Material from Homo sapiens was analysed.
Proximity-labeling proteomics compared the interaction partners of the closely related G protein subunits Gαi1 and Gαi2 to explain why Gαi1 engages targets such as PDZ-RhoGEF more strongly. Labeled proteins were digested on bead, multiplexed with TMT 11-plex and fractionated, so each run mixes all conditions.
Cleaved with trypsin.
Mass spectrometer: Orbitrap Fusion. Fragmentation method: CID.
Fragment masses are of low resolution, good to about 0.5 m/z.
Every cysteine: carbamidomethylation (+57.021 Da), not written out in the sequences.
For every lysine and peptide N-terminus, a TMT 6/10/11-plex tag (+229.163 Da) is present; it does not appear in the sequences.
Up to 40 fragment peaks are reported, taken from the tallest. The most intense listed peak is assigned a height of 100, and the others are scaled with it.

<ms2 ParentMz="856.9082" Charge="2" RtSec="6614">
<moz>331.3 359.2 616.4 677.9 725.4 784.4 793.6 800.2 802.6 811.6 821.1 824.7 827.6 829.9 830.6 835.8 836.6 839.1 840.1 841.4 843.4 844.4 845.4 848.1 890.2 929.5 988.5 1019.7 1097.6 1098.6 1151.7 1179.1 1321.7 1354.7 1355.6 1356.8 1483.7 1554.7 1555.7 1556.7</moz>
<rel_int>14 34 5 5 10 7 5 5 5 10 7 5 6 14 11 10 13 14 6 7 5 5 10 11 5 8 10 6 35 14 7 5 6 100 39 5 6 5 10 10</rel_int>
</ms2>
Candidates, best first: {"EPCPAGFYGLGCR": "firm"}
Elemental formula: C72[13C]4H114N19[15N]O21S2
Calculated mass: 1711.8013 Da
Error: +0.3 ppm
Share of listed intensity explained: 63%
Cleavages seen: 7 of 12
Source protein: Scavenger receptor class F member 2 (SCARF2, Q96GP6)
Residues: 271-283
Order not fixed by the main ion series: P2-C3, P4-A5, G9-L10, G11-R13
Annotated peaks: 331.3 = a1 | 359.2 = b1 | 616.4 = b3 | 677.9 = y12++ | 725.4 = y6 | 784.4 = b5 | 841.4 = b6 | 848.1 = parent-H2O++ | 929.5 = y8 | 988.5 = b7 | 1097.6 = y10 | 1098.6 = y10 isotope | 1151.7 = b8 | 1321.7 = b10 | 1354.7 = y12 | 1355.6 = y12 isotope